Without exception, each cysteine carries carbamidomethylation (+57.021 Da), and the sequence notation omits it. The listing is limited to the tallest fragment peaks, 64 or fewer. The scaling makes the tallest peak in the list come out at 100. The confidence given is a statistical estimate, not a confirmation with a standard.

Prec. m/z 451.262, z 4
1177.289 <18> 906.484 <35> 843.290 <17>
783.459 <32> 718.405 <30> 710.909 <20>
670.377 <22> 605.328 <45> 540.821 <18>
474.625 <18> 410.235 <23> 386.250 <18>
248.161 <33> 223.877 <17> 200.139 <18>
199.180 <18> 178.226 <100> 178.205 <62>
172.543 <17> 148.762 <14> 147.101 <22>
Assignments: y(2) +TK = 248.161, y(4) +K(+114.04)D = 605.328, y(5) +L = 718.405, y(6) 2+ +T = 410.235, y(7) +S = 906.484, b(6) = 670.377, b(7) +L = 783.459
Peptide matches:
#1 LKGLEELISTLK(+114.04)DTK: 99%
Chemical formula: C79H140N20O27
Theoretical neutral mass: 1801.0197 Da
Explained intensity: 37%
Cleavages seen: 7 of 14
Species: Homo sapiens

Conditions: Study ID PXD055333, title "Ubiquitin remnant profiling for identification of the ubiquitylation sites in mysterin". Sample source (organism): Homo sapiens. Sample details: strain: HEK293T; material: cells; genotype: mysterin RING finger mutant (H4014N) overexpression; extract: K-ε-GG ubiquitin remnant peptide enrichment. Protease for the digest: trypsin. MS instrument: Orbitrap Fusion Lumos | fragmentation: HCD.